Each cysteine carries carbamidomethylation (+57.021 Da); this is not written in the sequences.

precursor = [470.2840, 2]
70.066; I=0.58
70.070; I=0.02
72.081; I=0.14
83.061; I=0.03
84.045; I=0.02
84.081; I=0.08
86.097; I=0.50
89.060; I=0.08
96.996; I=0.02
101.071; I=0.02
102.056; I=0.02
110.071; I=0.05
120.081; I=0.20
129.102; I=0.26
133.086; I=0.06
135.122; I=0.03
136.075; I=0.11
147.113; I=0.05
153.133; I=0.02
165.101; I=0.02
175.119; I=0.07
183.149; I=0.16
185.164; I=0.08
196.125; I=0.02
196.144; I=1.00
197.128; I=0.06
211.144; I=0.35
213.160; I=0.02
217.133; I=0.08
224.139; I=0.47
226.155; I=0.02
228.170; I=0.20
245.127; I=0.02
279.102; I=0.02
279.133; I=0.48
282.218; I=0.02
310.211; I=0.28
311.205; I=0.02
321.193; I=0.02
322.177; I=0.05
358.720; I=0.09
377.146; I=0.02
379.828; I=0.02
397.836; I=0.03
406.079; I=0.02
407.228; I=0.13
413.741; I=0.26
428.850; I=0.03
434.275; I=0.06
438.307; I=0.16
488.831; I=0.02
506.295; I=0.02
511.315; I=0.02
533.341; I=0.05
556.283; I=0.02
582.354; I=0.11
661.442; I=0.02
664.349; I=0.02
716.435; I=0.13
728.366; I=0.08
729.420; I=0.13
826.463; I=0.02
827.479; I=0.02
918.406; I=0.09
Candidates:
#1 IPFASIASK[Label:13C(6)] (0.99)
Modifications: a heavy SILAC label on K9; Precursor error: +0.2 ppm; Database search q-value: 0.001; Observed mass: 938.553 Da; Residues the ladder does not order: S5-I6, A7-S8
Fragment ions:
ion	m/z
imm P	70.066
imm L/I	86.097
b2	211.144
y8++	413.741
imm F	120.081
a2	183.149
y7	729.420
y6	582.354
y1-H2O	135.122
y3	311.205
y8	826.463
y5	511.315
y1	153.133

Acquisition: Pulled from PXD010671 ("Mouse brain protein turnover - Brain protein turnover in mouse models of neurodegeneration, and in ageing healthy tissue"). Taxonomy: Mus musculus. Proteolysis: trypsin. The instrument was Q Exactive, and the fragmentation method was HCD.